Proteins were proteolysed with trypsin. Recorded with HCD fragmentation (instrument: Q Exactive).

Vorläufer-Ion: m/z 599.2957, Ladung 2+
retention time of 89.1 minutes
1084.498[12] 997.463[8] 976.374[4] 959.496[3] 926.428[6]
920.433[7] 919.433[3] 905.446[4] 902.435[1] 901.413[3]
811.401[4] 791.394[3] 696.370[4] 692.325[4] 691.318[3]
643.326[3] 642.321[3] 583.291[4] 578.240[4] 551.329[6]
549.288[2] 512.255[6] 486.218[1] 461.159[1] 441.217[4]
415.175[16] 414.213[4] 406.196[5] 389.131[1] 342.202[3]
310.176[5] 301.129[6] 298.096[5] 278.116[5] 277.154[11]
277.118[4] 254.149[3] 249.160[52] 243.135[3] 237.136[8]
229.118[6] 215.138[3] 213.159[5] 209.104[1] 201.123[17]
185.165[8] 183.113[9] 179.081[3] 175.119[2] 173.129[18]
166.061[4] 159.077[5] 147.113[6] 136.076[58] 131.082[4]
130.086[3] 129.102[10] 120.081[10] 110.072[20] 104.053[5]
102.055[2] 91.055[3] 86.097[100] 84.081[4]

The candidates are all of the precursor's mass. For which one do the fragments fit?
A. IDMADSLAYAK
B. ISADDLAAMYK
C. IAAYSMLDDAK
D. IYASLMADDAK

Option B: ISADDLAAMYK. Matched b and y fragment ions: 3 for A, 11 for B, 3 for C and 3 for D.

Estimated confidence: 99%
Interpreted peaks: 84.08 imm(K-NH3) | 86.10 imm(L/I) | 104.05 imm(M) | 129.10 y1-H2O | 130.09 y1-NH3 | 131.08 internal SA-CO | 136.08 imm(Y) | 147.11 y1 | 159.08 internal SA | 173.13 a2 | 183.11 b2-H2O | 201.12 b2 | 229.12 internal DL | 254.15 b3-H2O | 310.18 y2 | 389.13 internal SADD | 441.22 y3 | 512.26 y4 | 583.29 y5 | 696.37 y6 | 811.40 y7 | 926.43 y8 | 997.46 y9 | 1084.50 y10